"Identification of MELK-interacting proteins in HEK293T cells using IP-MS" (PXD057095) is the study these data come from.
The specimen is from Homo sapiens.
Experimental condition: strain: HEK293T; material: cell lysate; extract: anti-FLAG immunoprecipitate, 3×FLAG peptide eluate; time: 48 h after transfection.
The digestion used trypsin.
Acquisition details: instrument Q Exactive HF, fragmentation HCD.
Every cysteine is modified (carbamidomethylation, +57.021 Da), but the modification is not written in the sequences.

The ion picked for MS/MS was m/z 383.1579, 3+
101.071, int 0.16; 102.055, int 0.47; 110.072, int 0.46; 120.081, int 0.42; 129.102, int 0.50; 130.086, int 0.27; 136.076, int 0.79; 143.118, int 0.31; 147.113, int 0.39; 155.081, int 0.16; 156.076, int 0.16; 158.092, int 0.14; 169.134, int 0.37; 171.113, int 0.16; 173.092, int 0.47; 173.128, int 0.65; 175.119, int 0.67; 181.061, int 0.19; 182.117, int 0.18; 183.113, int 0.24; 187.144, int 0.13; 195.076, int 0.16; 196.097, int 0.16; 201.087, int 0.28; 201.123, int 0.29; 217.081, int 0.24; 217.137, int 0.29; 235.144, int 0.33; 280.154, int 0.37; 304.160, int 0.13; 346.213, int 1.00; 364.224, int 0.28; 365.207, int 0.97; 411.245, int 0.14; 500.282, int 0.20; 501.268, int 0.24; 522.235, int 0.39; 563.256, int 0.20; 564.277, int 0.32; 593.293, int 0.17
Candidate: DEEEETHMK - tentative, 60%
Annotation: 102.055 Imm-E, 110.072 Imm-H, 129.102 y1-H2O, 130.086 y1-NH3, 147.113 y1, 217.081 a2